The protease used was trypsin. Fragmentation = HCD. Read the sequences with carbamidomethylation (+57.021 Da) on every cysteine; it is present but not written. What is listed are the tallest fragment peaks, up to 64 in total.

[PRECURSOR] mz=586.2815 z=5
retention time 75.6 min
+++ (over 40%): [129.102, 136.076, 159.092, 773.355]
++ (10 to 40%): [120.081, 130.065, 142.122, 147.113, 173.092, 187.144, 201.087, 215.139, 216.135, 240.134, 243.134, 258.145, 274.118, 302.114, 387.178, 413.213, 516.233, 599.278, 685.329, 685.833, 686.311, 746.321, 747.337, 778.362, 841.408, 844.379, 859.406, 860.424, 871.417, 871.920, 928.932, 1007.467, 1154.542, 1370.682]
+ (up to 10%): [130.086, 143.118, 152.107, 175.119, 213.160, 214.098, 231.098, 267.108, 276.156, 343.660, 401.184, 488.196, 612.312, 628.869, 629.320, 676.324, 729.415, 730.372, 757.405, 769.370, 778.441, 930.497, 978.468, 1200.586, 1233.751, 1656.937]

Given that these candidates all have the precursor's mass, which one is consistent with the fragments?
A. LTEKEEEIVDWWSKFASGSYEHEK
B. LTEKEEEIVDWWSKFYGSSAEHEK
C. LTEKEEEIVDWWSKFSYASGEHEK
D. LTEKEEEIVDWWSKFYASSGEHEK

D
b and y ion matches: 11 for A, 12 for B, 14 for C and 17 for D.

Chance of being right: 99%
Fragment annotation: 120.081 [Imm-F], 129.102 [y(1)-18], 130.086 [y(1)-17], 136.076 [Imm-Y], 147.113 [y(1)], 159.092 [Imm-W], 187.144 [a(2)], 213.160 [internal IV], 215.139 [b(2)], 216.135 [internal SK], 231.098 [internal TE], 243.134 [internal EI], 258.145 [y(2)-18], 267.108 [internal EH], 274.118 [internal WS], 276.156 [y(2)], 302.114 [internal DW], 343.660 [y(6)^2], 387.178 [y(7)^2], 401.184 [internal VDW], 413.213 [y(3)], 488.196 [internal DWW], 516.233 [internal EKEE], 599.278 [y(5)], 676.324 [y(12)-18^2], 685.329 [y(12)^2], 685.833 [y(12)^2 M+1], 686.311 [y(6)], 730.372 [b(6)], 769.370 [y(13)-18^2], 773.355 [y(7)], 778.362 [y(13)^2], 841.408 [b(7)-18], 844.379 [y(8)], 859.406 [b(7)], 871.417 [y(14)^2], 871.920 [y(14)^2 M+1], 928.932 [y(15)^2], 978.468 [y(16)^2]